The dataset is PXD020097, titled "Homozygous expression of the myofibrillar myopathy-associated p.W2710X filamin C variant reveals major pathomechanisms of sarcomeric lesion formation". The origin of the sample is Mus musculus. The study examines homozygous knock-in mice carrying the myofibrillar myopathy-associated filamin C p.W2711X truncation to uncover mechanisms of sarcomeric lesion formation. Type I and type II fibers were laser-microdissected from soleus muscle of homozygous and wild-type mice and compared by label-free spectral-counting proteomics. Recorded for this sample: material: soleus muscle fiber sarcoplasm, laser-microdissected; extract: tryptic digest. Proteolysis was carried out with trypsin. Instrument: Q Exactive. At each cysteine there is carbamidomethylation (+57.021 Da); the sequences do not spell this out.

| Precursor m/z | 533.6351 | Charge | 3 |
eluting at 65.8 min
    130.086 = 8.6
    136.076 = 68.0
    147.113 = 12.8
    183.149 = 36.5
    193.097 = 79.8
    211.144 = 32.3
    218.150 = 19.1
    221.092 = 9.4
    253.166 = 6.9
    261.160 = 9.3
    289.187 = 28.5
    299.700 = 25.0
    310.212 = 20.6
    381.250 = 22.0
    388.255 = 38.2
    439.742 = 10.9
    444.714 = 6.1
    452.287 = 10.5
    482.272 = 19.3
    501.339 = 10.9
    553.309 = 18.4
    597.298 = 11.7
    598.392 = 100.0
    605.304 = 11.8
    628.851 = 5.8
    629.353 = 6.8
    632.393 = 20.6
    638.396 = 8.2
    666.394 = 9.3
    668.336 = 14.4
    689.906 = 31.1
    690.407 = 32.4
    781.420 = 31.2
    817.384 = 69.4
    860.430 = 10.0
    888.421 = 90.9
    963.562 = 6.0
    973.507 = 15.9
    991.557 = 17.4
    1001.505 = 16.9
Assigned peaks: 130.086 = y1-17, 136.076 = Imm-Y, 147.113 = y1, 183.149 = internal IP-28, 193.097 = a2, 211.144 = internal IP, 218.150 = y2, 221.092 = b2, 289.187 = y3, 299.700 = y6^2+, 310.212 = internal PIV, 381.250 = internal PIVA, 388.255 = y4, 444.714 = b8^2+, 452.287 = internal PIVAA, 482.272 = internal DLRP, 501.339 = y5, 598.392 = y6, 605.304 = b5, 632.393 = y12^2+, 689.906 = y13^2+, 690.407 = y13^2+ isotope, 817.384 = b7, 860.430 = a8, 888.421 = b8, 973.507 = a9, 1001.505 = b9
Call: GYDLRPDAIPIVAAK, 99%
Error: +0.4 ppm; Explained intensity: 84%; Cleavages seen: 11 of 14; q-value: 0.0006; Source protein: Nebulin (Neb, A0A571BF58); Position in protein: 1546-1560; Organism: Mus musculus